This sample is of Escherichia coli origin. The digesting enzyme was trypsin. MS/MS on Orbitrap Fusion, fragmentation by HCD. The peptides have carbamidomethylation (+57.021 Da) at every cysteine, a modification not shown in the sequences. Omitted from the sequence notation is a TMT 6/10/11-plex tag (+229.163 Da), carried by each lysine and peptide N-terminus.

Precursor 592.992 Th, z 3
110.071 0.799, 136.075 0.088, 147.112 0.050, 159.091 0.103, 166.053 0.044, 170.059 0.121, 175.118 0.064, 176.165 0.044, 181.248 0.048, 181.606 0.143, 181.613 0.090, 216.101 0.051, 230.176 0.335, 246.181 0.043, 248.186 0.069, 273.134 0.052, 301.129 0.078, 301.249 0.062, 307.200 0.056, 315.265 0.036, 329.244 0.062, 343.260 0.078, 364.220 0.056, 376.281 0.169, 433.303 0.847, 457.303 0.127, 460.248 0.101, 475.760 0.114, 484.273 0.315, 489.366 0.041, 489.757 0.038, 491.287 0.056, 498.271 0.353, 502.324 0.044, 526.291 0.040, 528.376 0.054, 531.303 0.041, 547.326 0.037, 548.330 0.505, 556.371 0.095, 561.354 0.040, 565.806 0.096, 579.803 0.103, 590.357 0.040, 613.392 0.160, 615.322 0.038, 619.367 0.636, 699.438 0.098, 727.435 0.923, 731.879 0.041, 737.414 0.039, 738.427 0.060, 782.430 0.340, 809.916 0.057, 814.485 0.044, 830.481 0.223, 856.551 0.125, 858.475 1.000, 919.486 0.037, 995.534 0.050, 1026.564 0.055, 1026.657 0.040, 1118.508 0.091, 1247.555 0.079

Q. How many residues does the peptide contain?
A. It contains 12 residues.

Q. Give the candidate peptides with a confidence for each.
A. INVGNMHYAN(+0.98)GK (secure)

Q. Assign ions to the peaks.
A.
mz,ion
858.475,b6
727.435,b5
433.303,y2
110.071,imm(H)
619.367,y4
548.330,y3
498.271,b7 2+
782.430,y5
830.481,a6
376.281,y1
613.392,b4
457.303,b2
579.803,b8 2+
460.248,y6 2+
699.438,a5
556.371,b3
136.075,imm(Y)
343.260,b1
528.376,a3
995.534,b7
531.303,y3-NH3
489.757,b7-NH3 2+
615.322,b9 2+
919.486,y6
315.265,a1

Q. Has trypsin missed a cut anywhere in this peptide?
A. Zero.

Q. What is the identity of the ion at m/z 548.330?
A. The peak at m/z 548.330 belongs to y3, i.e. the last 3 residues (NGK), charge 1+.

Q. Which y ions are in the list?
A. y1, y2, y3, y4, y5 and y6.

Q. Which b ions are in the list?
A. b1, b2, b3, b4, b5, b6, b7, b8 and b9.